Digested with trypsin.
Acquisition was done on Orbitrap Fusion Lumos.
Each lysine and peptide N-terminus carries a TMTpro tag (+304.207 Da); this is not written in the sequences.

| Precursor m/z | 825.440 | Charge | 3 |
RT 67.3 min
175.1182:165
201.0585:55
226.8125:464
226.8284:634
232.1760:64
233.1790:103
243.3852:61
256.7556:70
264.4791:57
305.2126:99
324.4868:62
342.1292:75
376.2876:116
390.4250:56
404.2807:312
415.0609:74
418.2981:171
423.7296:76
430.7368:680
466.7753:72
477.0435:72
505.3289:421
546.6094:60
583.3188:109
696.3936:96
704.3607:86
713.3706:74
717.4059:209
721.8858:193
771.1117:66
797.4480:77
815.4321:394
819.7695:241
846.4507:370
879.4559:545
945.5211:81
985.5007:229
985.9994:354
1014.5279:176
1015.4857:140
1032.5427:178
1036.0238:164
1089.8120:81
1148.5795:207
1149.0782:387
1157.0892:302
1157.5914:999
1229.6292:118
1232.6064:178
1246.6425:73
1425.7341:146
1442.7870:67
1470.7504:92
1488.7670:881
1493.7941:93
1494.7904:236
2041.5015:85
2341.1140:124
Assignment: VTPDEVSPVTLGDNLTSNRR (prob. 99%)
Modifications: only the fixed ones
Molecular formula: C98[13C]7H177N29[15N]2O37
Theoretical neutral mass: 2473.3097 Da
Bonds covered: 10 of 19
Stretches of unproven order: P3-D4, P8-V9, T10-L11, G12-D13, N14-R19
Matched peaks: 175.1182 y1, 430.7368 y7(2+), 1246.6425 y11, 721.8858 y13(2+), 879.4559 y16(2+), 985.5007 y18(2+), 1036.0238 y19(2+), 404.2807 b1, 505.3289 b2, 717.4059 b4, 846.4507 b5, 945.5211 b6, 1032.5427 b7, 1442.7870 b11, 1015.4857 y9-NH3, 1229.6292 y11-NH3, 1425.7341 y13-NH3, 713.3706 y13-NH3(2+), 1014.5279 b7-H2O, 376.2876 a1, 819.7695 p-NH3(3+), 342.1292 PDE internal, 305.2126 intact tag, 985.9994 y18(2+)+i